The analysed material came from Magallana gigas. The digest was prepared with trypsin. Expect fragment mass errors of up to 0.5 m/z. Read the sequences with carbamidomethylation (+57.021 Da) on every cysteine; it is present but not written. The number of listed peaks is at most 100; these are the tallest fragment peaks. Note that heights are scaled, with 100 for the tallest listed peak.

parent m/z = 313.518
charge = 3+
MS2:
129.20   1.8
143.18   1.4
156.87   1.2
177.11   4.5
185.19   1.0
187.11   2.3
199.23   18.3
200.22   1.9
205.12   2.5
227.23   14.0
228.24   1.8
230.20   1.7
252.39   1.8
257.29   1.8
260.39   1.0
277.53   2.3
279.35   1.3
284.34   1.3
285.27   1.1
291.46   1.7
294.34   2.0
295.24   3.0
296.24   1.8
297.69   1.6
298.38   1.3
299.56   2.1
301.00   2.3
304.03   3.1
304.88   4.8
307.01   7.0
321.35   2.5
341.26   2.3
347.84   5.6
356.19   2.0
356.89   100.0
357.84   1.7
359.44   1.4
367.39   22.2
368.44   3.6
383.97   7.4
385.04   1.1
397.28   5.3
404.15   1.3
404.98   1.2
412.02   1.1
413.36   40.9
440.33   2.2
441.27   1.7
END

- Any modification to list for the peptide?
  Nope.

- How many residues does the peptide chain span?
  8 amino acid residues.

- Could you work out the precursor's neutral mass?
  937.532 Da, the result of (m/z minus 1.00728) times 3.

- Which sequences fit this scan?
  1. ILASLEHR: 0.99

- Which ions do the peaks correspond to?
  356.89: y6++
413.36: y7++
199.23: a2
227.23: b2
321.35: y5++

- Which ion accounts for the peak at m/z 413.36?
  For m/z 413.36, the assignment is y7++: the last 7 residues (LASLEHR), charge 2+.

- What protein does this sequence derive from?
  Ankyrin repeat and sterile alpha motif domain-containing protein 1B (A0A8W8NG89), residues 1385 to 1392 (not unique: other genes encoding it, 2).

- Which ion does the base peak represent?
  m/z 356.89: y6++, the last 6 residues (ASLEHR), charge 2+.

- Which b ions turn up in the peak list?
  b2.